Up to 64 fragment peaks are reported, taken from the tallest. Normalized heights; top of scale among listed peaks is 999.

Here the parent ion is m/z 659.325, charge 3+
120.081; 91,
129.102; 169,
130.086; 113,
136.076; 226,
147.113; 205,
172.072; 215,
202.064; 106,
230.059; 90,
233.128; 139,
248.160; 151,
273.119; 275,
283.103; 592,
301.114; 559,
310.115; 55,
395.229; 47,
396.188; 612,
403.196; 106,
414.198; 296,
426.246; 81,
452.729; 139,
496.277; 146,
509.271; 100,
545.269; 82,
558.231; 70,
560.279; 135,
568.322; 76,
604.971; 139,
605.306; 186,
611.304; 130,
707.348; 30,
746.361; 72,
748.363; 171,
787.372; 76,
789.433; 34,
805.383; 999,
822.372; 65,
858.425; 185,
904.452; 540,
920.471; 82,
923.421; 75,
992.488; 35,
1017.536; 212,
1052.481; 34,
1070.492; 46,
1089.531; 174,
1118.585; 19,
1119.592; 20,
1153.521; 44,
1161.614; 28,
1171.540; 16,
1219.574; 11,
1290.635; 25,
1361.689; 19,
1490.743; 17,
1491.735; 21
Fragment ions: 426.246 [y4+], 568.322 [y6+ +AA], 920.471 [y9+ +SHQ], 1161.614 [y11+ +QL], 1361.689 [y13+ +AE], 1490.743 [y14+ +E], 858.425 [y16++ +PQ], 604.971 [y17+++ +P], 233.128 [a2+], 136.076 [Y immonium], 605.306 [y17+++ 13C], 1491.735 [y14+ 13C]
ID: YPPQEAEQLSHQAAPGPR
Probability correct: 90%
Modifications: none
Elemental formula: C86H130N26O28
Theoretical neutral mass: 1974.9548 Da
Matched intensity: 14%
Species: Homo sapiens
Residues whose order the peaks leave open: P3-Q4, A6-E7, Q8-L9, S10-Q12, P15-R18

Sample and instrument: The biological material was derived from Homo sapiens. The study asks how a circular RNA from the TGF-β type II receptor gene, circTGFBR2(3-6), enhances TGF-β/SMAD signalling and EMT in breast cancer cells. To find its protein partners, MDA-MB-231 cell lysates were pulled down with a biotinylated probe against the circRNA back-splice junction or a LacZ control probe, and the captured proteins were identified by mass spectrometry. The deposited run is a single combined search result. Recorded for this sample: strain: MDA-MB-231; material: cell lysate; extract: RNA pull-down with biotinylated antisense probe, on-bead tryptic digest. Digest: trypsin. How were the spectra acquired? On Orbitrap Exploris 480, using HCD.